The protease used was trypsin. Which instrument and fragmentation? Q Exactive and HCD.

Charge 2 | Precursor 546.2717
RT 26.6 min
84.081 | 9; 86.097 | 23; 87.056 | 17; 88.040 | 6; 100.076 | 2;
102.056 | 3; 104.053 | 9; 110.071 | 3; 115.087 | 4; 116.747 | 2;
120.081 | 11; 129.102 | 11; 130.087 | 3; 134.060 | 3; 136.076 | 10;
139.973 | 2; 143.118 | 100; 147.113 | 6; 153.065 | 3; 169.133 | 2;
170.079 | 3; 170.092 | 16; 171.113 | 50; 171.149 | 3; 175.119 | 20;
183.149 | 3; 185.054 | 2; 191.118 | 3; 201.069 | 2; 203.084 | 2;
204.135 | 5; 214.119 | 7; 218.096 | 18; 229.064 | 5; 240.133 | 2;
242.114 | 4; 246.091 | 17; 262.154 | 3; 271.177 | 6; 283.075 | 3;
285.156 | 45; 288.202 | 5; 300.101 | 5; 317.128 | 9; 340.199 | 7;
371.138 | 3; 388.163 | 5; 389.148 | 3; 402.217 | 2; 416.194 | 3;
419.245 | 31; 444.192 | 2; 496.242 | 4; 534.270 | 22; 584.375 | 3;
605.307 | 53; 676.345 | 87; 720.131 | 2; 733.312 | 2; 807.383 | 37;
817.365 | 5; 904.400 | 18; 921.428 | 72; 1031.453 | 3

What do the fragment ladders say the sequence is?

The 2+ precursor ion, m/z 546.2717, has neutral mass 1090.529 Da.

Beginning at water plus a proton (19.018), read the y ions from the C-terminus:
y1 175.119: +156.101 = R
y2 288.202: +113.083 = L/I
y3 419.245: +131.043 = M
y4 534.270: +115.025 = D
y5 605.307: +71.037 = A
y6 676.345: +71.038 = A
y7 807.383: +131.038 = M
y8 921.428: +114.045 = N
Gap between the last y ion and the whole peptide (MH+): 170.11 = a gap that fits A + V, or G + L/I (order open)

For the b series, read from the N-terminus and start from a proton (1.007):
b2 171.113: +170.106 = a gap that fits A + V, or G + L/I (order open)
b3 285.156: +114.043 = N
b4 416.194: +131.038 = M

Sequence with mass gaps: <170.106>NMAADMLR. Leu and Ile weigh the same, so both are written L.

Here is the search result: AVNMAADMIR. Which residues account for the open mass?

- AV: calculated 170.106, observed 170.106
Its calculated mass is 1090.526 Da, and the precursor gives 1090.529.

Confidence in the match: 99%
Explained peaks:
143.12,a2
676.35,y6
921.43,y8
605.31,y5
171.11,b2
285.16,b3
807.38,y7
419.25,y3
86.10,immonium L/I
534.27,y4
175.12,y1
218.10,int(NM-28)
904.40,y8-17
87.06,immonium N
246.09,int(NM)
317.13,int(NMA)
104.05,immonium M
214.12,int(VN)
88.04,immonium D
271.18,y2-17
288.20,y2
388.16,int(NMAA)
416.19,b4
389.15,int(MAAD)
402.22,y3-17
203.08,int(MA)